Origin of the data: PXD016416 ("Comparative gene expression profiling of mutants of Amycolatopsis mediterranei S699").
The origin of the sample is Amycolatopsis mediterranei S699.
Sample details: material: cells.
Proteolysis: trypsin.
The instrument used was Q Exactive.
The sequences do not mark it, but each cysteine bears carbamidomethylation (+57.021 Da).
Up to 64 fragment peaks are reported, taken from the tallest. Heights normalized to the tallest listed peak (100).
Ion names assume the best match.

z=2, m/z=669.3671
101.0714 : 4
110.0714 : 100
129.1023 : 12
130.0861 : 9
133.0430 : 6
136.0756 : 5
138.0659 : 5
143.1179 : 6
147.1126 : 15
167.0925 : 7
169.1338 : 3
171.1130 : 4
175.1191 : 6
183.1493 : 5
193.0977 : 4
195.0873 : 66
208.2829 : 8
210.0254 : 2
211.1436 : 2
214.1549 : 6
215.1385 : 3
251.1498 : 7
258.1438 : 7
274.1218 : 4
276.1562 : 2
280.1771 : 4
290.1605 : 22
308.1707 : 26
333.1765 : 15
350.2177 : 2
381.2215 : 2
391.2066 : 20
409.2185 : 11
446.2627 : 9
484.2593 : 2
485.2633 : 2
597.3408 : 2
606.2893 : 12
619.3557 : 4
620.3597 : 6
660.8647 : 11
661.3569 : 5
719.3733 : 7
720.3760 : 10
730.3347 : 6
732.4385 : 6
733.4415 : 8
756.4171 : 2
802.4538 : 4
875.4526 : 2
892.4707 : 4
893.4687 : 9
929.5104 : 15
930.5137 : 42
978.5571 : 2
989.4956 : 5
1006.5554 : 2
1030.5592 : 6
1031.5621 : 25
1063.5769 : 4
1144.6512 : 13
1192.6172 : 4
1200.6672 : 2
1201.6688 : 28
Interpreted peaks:
y1 +K	147.1126
y2 +E	276.1562
y3 +G	333.1765
y4 +I	446.2627
y5 +C	606.2893
y6 +L	719.3733
y8 +PI	929.5104
y9 +T	1030.5592
y11 +GI	1200.6672
b2 +HG	195.0873
b3 +I	308.1707
b4 +T	409.2185
b6 +PI	619.3557
b7 +L	732.4385
b8 +C	892.4707
y1-H2O	129.1023
y1-NH3	130.0861
y2-H2O	258.1438
b3-H2O	290.1605
b4-H2O	391.2066
a2	167.0925
a3	280.1771
a4	381.2215
int(GI-CO)	143.1179
int(GI)	171.1130
int(PI-CO)	183.1493
int(PI)	211.1436
int(IT)	215.1385
int(LC)	274.1218
int(PILC)	484.2593
int(PILCI)	597.3408
imm(H)	110.0714
imm(C(cam))	133.0430
Suggested sequence: HGITPILCIGEK, confident
Mods: only the fixed ones
Elemental formula: C59H100N16O17S
Error: +1.7 ppm
Bond coverage: 10 of 11
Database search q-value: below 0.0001
From protein: Triosephosphate isomerase (tpiA, A0A9R0U818)
Observed mass: 1336.720 Da